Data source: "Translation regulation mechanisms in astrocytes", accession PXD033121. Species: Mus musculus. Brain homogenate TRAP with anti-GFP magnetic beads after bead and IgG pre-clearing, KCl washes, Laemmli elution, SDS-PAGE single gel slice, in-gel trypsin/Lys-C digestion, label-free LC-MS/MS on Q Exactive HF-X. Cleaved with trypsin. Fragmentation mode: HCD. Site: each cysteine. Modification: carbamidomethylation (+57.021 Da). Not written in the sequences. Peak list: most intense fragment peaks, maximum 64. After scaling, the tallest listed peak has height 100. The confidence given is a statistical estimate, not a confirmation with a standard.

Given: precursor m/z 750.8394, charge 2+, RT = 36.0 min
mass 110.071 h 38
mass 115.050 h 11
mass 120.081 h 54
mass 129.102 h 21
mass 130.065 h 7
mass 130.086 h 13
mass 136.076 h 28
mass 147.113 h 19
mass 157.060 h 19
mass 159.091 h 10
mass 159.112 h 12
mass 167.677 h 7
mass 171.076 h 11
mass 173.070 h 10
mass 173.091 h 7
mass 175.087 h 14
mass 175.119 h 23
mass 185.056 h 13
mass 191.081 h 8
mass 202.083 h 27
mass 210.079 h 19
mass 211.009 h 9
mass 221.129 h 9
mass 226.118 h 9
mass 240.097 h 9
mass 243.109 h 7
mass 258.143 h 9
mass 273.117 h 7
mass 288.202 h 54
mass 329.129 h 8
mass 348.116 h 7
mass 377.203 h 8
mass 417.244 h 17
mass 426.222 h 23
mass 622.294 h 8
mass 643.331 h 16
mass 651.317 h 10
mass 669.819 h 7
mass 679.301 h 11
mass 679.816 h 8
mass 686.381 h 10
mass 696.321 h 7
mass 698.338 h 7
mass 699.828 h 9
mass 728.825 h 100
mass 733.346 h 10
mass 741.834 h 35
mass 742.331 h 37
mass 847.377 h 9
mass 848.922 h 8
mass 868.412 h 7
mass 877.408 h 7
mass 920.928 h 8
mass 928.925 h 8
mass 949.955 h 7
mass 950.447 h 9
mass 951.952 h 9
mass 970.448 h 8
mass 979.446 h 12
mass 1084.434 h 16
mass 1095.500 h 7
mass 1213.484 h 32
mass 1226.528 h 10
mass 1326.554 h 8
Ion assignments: 136.076 (imm Y), 175.119 (y1), 240.097 (b2-H2O), 288.202 (y2), 417.244 (y3), 426.222 (y6++), 622.294 (y9++), 679.301 (y10++), 741.834 (precursor-H2O++), 742.331 (precursor-NH3++), 1084.434 (b8), 1213.484 (b9), 1226.528 (y9-NH3), 1326.554 (b10)
ID: (+42.01)-TNYNDRYDEIR - 0.85
Modifications: acetylation on the N-terminus
Calculated mass: 1499.6641 Da
Precursor error: +0.1 ppm
Backbone bonds with an ion: 6 of 10
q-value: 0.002
From protein: Large ribosomal subunit protein eL8 (Rpl7a, P12970)
Protein positions: 224-234
Species: Mus musculus
Neutral mass: 1499.664 Da
Order taken from the database: Y3-D5, R6-D8